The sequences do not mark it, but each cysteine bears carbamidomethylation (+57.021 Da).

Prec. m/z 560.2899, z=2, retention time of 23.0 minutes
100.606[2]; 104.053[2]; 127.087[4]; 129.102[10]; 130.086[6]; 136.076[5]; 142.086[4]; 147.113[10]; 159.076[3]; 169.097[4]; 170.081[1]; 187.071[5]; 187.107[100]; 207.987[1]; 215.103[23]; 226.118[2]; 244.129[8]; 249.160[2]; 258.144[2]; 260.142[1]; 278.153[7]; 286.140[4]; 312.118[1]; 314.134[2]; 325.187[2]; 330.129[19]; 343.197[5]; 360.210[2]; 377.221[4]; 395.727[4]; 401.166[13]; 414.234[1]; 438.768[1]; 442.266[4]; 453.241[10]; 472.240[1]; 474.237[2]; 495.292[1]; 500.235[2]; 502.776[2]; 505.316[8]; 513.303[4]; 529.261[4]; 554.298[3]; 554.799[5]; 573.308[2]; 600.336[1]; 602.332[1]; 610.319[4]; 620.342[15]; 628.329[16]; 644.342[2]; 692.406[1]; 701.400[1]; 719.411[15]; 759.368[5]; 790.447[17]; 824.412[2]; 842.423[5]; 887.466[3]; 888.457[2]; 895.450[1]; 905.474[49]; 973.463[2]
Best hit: DVDAVDKVMK (prob. 0.99)
Calculated monoisotopic mass: 1118.5642 Da
Precursor mass error: +1.0 ppm
Explained intensity: 82%
Bonds covered: 9 of 9
Source protein: Protein S100-A1 (S100A1, P23297)
Position in protein: 51-60
Taxon: Homo sapiens
Precursor neutral mass: 1118.565 Da
Order not shown by the fragments: none
Ion assignments: 187.107 -> a_2, 905.474 -> y_8, 215.103 -> b_2, 330.129 -> b_3, 790.447 -> y_7, 719.411 -> y_6, 620.342 -> y_5, 401.166 -> b_4, 129.102 -> y_1-H2O, 453.241 -> y_8^2+, 147.113 -> y_1, 505.316 -> y_4, 244.129 -> internal-DK, 278.153 -> y_2, 130.086 -> y_1-NH3, 842.423 -> b_8, 343.197 -> internal-VDK, 187.071 -> internal-DA, 377.221 -> y_3, 395.727 -> y_7^2+, 442.266 -> internal-VDKV, 286.140 -> internal-VDA, 887.466 -> y_8-H2O, 159.076 -> internal-DA-CO, 474.237 -> internal-DKVM, 824.412 -> b_8-H2O, 502.776 -> y_9^2+, 360.210 -> y_6^2+, 500.235 -> b_5, 104.053 -> Imm-M, 973.463 -> b_9, 888.457 -> y_8-NH3, 414.234 -> internal-AVDK, 602.332 -> y_5-H2O, 312.118 -> b_3-H2O, 472.240 -> a_5, 260.142 -> y_2-H2O, 701.400 -> y_6-H2O

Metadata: Species: Homo sapiens. Digestion of the proteins employed trypsin. Peptides were fragmented with HCD and the spectra were recorded on Q Exactive.